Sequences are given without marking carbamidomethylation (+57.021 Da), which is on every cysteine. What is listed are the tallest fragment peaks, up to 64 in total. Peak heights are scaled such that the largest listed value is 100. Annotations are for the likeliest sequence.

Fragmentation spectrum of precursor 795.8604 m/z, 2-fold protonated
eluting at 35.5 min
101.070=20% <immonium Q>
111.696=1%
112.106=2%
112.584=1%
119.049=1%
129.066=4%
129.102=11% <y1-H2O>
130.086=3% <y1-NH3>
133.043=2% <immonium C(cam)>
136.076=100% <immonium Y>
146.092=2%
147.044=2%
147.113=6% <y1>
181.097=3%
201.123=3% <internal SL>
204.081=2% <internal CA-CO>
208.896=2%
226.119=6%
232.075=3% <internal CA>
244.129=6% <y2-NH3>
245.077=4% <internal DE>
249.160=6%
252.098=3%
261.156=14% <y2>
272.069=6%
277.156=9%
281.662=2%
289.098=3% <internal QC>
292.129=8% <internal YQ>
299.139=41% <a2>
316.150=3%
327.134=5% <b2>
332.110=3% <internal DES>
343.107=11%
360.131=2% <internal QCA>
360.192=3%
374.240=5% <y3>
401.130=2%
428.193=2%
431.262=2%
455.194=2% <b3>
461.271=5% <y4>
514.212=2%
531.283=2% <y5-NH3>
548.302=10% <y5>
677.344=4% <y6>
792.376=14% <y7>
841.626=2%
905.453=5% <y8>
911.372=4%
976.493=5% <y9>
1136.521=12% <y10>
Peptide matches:
1. YYQCAIDESSLNK 99%
Modifications: only the fixed ones
Calculated monoisotopic mass: 1589.7032 Da
Share of listed intensity explained: 78%
Precursor neutral mass: 1589.706 Da
Order not fixed by the main ion series: none

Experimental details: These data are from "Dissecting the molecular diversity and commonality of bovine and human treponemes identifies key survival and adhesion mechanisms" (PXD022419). Conditions of this sample: organism: Treponema pedis; material: cell pellet. The enzyme used for digestion was trypsin. Spectra from Q Exactive.